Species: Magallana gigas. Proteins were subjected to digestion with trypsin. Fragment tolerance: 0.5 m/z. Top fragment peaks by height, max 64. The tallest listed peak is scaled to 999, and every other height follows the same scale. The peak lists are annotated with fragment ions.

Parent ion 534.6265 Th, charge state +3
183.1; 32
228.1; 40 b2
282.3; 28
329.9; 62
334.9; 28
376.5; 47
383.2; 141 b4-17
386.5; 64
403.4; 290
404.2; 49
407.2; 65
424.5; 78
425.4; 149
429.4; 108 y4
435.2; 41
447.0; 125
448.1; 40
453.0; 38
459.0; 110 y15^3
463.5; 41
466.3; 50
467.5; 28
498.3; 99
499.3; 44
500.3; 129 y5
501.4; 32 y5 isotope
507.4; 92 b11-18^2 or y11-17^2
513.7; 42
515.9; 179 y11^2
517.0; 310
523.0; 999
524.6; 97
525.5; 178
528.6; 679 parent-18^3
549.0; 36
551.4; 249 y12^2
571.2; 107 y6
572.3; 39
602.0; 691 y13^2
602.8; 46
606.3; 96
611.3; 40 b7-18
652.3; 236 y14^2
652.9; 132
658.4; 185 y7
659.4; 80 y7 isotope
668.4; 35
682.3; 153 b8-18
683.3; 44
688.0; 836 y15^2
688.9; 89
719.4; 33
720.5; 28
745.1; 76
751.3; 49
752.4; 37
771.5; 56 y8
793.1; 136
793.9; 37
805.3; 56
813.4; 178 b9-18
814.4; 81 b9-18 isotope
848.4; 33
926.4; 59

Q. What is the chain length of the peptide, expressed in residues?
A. 17 amino acid residues.

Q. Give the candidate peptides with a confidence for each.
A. QVATTAGAMLSAAGKPK (99%)

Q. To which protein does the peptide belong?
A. Uncharacterized protein (A0A8W8HW99), residues 5 to 21 (other genes whose proteins hold it: 1).

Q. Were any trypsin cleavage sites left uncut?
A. None.